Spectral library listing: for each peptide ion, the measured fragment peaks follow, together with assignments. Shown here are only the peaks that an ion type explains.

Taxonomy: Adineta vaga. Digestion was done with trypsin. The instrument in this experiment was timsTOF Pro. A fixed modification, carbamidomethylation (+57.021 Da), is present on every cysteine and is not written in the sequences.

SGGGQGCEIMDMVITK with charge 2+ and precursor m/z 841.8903
243.107 11 int(GGQ)
248.161 27 y2
361.240 67 y3
369.154 23 b5-H2O
370.137 13 b5-NH3
387.163 35 b5
426.175 15 b6-H2O
427.159 11 b6-NH3
444.186 19 b6
460.308 35 y4
586.210 12 b7-H2O
604.214 24 b7
703.828 12 y12-H2O²⁺
704.333 13 y12-NH3²⁺
706.380 89 y6
716.238 11 b8-NH3
732.834 16 y13-NH3²⁺
733.260 42 b8
741.345 14 y13²⁺
761.350 25 y14-NH3²⁺
769.852 36 y14²⁺
828.334 17 b9-H2O
832.882 59 precursor-H2O²⁺
833.377 85 precursor-NH3²⁺
837.422 100 y7
846.344 28 b9
950.505 42 y8
1079.548 33 y9
1092.419 12 b11
1239.575 16 y10
1240.579 16 y10 M+1
1296.590 71 y11
Assignment confidence: 90%